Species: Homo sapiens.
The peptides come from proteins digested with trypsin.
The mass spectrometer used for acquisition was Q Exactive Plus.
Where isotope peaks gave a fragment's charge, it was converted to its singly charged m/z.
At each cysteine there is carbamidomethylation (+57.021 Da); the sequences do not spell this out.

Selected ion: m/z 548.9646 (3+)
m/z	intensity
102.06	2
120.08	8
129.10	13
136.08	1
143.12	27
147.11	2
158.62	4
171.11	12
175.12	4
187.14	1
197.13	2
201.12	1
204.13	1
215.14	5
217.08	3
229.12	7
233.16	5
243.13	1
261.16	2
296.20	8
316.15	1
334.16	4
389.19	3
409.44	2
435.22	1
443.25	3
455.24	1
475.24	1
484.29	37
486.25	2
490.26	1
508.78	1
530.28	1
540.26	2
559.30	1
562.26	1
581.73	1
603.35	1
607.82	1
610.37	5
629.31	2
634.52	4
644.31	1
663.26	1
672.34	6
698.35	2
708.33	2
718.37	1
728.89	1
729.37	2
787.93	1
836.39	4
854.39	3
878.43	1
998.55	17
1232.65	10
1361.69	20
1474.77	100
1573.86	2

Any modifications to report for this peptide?
No.

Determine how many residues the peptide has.
15 residues long.

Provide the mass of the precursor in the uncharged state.
1643.872 Da, where the mass equals 3 times (m/z − 1.00728).

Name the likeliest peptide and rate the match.
AVLEEKEKDLANTGK [99%]

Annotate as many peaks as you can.
147.11 = y1, 204.13 = y2, 490.26 = y5, 603.35 = y6, 718.37 = y7, 1232.65 = y11, 1361.69 = y12, 1474.77 = y13, 1573.86 = y14, 171.11 = b2, 129.10 = y1-H2O, 607.82 = y11-H2O(2+), 672.34 = y12-H2O(2+), 728.89 = y13-H2O(2+), 729.37 = y13-NH3(2+), 143.12 = a2, 201.12 = int(DL-CO), 215.14 = int(LE-CO), 229.12 = int(DL), 243.13 = int(LE), 486.25 = int(EKDL), 102.06 = imm(E)

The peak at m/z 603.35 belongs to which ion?
At m/z 603.35: y6, corresponding to the last 6 residues (LANTGK), charge 1+.

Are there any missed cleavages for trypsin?
n = 2; after K6 and K8.

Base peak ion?
It is y13 at m/z 1474.77: the last 13 residues (LEEKEKDLANTGK), charge 1+.

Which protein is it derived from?
Kinectin (KTN1, Q86UP2), residues 881 to 895.